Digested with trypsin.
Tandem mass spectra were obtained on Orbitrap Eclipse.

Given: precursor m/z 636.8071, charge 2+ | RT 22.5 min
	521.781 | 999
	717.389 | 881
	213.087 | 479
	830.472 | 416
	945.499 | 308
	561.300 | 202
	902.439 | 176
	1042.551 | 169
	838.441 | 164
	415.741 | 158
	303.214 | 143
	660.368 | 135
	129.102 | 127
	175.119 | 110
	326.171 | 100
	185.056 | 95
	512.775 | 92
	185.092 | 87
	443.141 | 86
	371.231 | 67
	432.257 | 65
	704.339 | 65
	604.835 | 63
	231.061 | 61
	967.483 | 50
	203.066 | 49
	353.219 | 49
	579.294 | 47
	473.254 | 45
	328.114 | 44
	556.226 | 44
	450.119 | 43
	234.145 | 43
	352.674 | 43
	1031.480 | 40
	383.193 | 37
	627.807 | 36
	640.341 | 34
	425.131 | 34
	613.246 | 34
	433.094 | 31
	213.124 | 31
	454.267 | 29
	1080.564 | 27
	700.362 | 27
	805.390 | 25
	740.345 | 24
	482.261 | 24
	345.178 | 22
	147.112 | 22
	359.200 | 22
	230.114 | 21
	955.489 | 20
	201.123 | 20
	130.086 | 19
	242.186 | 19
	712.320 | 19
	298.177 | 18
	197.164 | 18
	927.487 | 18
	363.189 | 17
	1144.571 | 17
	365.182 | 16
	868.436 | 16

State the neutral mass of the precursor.
The expression (m/z − 1.00728) × 2 evaluates to 1271.600 Da.

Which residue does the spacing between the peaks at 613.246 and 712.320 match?
Gap of 99.074 observed, consistent with residue mass 99.068 for valine (V).

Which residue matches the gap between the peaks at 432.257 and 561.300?
The match is glutamate (E): gap 129.043, residue mass 129.043.

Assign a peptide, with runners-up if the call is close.
DDPDLGVEEKR
Confidence: 0.99

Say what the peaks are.
y1+ +R 175.119 | y2+ +K 303.214 | y3+ +E 432.257 | y4+ +E 561.300 | y5+ +V 660.368 | y6+ +G 717.389 | y6++ 359.200 | y7+ +L 830.472 | y7++ 415.741 | y8+ +D 945.499 | y8++ 473.254 | y9+ +P 1042.551 | y9++ 521.781 | y10++ +D 579.294 | b2+ +DD 231.061 | b3+ +P 328.114 | b4+ +D 443.141 | b5+ +L 556.226 | b6+ +G 613.246 | b7+ +V 712.320 | y6-NH3+ 700.362 | y8-H2O+ 927.487 | y9-H2O++ 512.775 | b4-H2O+ 425.131 | a2+ 203.066 | precursor-H2O++ 627.807 | internal-DP-CO 185.092 | internal-DP 213.087 | internal-PDL 326.171 | internal-PDLG 383.193 | internal-PDLGV 482.261

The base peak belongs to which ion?
Identity of m/z 521.781: y9++ - the last 9 residues (PDLGVEEKR), charge 2+.